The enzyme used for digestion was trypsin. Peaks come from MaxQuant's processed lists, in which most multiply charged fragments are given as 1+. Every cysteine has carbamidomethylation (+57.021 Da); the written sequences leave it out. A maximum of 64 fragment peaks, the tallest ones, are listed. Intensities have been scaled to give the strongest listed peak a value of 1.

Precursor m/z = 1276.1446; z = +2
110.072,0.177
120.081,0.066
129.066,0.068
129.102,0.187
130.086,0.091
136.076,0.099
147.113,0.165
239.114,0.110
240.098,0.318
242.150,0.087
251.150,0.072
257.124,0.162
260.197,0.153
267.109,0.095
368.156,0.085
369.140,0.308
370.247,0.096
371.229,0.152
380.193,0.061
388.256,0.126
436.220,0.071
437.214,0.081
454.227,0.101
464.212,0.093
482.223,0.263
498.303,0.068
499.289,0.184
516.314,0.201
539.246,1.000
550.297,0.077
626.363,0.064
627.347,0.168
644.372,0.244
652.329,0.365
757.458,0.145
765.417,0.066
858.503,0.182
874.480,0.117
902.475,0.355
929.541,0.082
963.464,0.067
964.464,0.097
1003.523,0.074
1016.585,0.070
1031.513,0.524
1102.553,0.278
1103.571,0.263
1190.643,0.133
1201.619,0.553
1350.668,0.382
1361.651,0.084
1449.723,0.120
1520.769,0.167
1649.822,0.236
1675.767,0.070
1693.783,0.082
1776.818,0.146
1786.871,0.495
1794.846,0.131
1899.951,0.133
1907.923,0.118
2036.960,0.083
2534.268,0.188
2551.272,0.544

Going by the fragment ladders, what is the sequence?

At charge 2+, a precursor m/z of 1276.1446 gives a neutral mass of 2550.275 Da.

The y series goes from the C-terminus, and its starting value is water plus a proton (19.018):
y1 147.113: +128.095 = K
y2 260.197: +113.084 = L/I
y3 388.256: +128.059 = Q
y4 516.314: +128.058 = Q
y5 644.372: +128.058 = Q
y6 757.458: +113.086 = L/I
y7 858.503: +101.045 = T
y8 929.541: +71.038 = A
y(n) 1190.643: +261.102 = a gap that fits F + N (order open)
y(n) 1350.668: +160.025 = C(+57.02)
y(n) 1449.723: +99.055 = V
y(n) 1520.769: +71.046 = A
y(n) 1649.822: +129.053 = E
y(n) 1786.871: +137.049 = H
y(n) 1899.951: +113.080 = L/I
Taking the last y ion from MH+ leaves 651.33 = an unread stretch

Start at 1.007 (a proton) and follow the b series from the N-terminus:
b(n) 240.098: +239.091 = an unread stretch
b(n) 369.140: +129.042 = E
b(n) 482.223: +113.083 = L/I
b(n) 539.246: +57.023 = G
b(n) 652.329: +113.083 = L/I
b(n) 765.417: +113.088 = L/I
b(n) 902.475: +137.058 = H
b(n) 1031.513: +129.038 = E
b(n) 1102.553: +71.040 = A
b(n) 1201.619: +99.066 = V
b(n) 1361.651: +160.032 = C(+57.02)
b(n) 1693.783: +332.132 = an unread stretch
b(n) 1794.846: +101.063 = T
b(n) 1907.923: +113.077 = L/I

From these steps alone: <gap 239.091>ELGLLHEAVC<gap 261.102>ATLQQQLK. Read L as L or I.

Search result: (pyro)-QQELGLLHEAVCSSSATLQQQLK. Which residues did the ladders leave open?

Gap 239.091 -> (pyro)-QQ (239.091)
Gap 261.102 -> SSS (261.096)
Its calculated mass is 2550.275 Da, and the precursor gives 2550.275.

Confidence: confident
Explained peaks:
- 147.11: y(1)
- 260.20: y(2)
- 388.26: y(3)
- 516.31: y(4)
- 644.37: y(5)
- 757.46: y(6)
- 858.50: y(7)
- 929.54: y(8)
- 1190.64: y(11)
- 1350.67: y(12)
- 1449.72: y(13)
- 1520.77: y(14)
- 1649.82: y(15)
- 1786.87: y(16)
- 1899.95: y(17)
- 240.10: b(2)
- 369.14: b(3)
- 482.22: b(4)
- 539.25: b(5)
- 652.33: b(6)
- 765.42: b(7)
- 902.48: b(8)
- 1031.51: b(9)
- 1102.55: b(10)
- 1201.62: b(11)
- 1361.65: b(12)
- 1693.78: b(16)
- 1794.85: b(17)
- 1907.92: b(18)
- 129.10: y(1)-H2O
- 130.09: y(1)-NH3
- 370.25: y(3)-H2O
- 371.23: y(3)-NH3
- 498.30: y(4)-H2O
- 499.29: y(4)-NH3
- 627.35: y(5)-NH3
- 464.21: b(4)-H2O
- 1675.77: b(16)-H2O
- 1776.82: b(17)-H2O
- 454.23: a(4)
- 874.48: a(8)
- 1003.52: a(9)
- 2551.27: prec
- 239.11: int HE-CO
- 242.15: int LQ
- 251.15: int LH
- 257.12: int QQ
- 267.11: int HE
- 380.19: int LHE
- 437.21: int HEAV
- 110.07: Imm-H